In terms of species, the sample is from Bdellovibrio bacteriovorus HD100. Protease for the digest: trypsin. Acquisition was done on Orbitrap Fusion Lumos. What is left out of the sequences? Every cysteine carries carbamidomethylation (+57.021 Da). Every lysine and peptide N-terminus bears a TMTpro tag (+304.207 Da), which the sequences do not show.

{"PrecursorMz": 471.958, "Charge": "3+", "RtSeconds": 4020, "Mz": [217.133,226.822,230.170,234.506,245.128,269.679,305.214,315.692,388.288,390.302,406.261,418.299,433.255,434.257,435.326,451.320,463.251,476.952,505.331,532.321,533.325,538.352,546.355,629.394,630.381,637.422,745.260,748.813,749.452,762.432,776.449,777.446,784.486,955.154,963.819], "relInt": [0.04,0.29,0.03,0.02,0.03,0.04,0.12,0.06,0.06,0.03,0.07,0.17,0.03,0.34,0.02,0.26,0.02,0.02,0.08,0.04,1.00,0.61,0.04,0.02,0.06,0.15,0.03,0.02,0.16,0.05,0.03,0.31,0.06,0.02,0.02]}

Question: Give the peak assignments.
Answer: y1 +K 451.320, y2 +S 538.352, y2++ 269.679, y3 +V 637.422, y4 +F 784.486, b1 +E 434.257, b2 +V 533.325, b3 +P 630.381, b4 +F 777.446, a1 406.261, a2 505.331, a4 749.452, internal PF-CO 217.133, internal PF 245.128, whole tag 305.214

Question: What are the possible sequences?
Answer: EVPFVSK
Confidence: almost certain

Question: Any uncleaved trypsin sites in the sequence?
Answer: Missed cleavages: none.

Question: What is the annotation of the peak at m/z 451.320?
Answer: The ion at m/z 451.320 is y1, corresponding to the last residue (K), charge 1+.

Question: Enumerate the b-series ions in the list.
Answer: b1, b2, b3 and b4.